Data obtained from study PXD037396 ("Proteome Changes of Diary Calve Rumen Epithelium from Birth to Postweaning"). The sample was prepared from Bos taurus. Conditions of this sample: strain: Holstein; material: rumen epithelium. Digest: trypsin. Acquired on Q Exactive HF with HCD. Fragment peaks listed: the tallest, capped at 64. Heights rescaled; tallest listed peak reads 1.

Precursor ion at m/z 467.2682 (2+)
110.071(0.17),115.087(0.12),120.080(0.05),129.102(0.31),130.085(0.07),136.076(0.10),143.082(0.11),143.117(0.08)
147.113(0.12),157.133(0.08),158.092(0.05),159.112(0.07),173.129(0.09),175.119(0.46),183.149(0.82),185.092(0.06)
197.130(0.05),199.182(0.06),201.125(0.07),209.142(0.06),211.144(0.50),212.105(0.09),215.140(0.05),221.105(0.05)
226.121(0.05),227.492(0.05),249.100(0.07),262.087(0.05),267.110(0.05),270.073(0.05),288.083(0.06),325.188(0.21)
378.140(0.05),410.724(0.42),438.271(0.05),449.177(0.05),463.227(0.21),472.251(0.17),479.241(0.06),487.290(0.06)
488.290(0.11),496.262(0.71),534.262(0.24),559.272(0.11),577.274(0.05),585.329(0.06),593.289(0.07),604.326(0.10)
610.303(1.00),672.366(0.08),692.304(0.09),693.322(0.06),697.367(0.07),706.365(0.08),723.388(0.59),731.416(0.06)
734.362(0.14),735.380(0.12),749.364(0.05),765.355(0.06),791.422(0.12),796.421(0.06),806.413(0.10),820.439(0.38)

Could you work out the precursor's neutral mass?
The value is 932.522 Da, the product of (m/z − 1.00728) and 2.

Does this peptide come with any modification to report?
None to report.

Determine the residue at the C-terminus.
Arginine (R).

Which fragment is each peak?
mz,ion
610.303,y5
183.149,a2
496.262,y4
723.388,y6
211.144,b2
175.119,y1
410.724,y7^2
820.439,y7
325.188,internal PIN
110.071,imm H
706.365,y6-NH3
479.241,y4-NH3
185.092,internal PS
158.092,y1-NH3
438.271,b4

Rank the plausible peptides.
IPINPSHR - confident

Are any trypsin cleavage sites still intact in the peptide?
Missed cleavages: none.